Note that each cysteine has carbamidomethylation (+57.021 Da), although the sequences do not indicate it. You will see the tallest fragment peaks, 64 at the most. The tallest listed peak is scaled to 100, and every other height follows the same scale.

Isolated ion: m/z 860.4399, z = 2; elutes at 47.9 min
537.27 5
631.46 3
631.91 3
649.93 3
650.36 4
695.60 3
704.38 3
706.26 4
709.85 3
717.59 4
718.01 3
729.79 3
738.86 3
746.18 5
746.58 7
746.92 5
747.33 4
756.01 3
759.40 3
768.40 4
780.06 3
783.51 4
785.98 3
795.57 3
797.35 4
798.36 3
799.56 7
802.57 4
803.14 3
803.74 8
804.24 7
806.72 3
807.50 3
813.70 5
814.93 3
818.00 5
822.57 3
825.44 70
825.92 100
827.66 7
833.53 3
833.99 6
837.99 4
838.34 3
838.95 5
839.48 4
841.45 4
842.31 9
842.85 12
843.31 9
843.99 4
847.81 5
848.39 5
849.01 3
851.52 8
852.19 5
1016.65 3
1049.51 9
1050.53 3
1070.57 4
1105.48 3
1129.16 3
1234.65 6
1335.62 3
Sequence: ALAETGKWNVIMACR (confidence 0.90)
PTMs: only the fixed ones
Chemical formula: C74H122N22O21S2
Precursor error: +3.3 ppm
Cleavages seen: 5 of 14
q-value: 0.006
Measured neutral mass: 1718.865 Da
Fragment ions:
537.27,y4
650.36,y5
1049.51,y8
1234.65,y10
1335.62,y11
1070.57,b10
839.48,b8-18
1050.53,y8+i

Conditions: The sample was sourced from Arabidopsis thaliana. Experimental condition: strain: Col-0; material: seedlings; time: 12 days growth; extract: Strep-Tactin affinity purification of TST-AGO1 complexes. enzyme=trypsin. Fragmentation: CID; instrument: Orbitrap Fusion. Fragment tolerance: 0.5 m/z.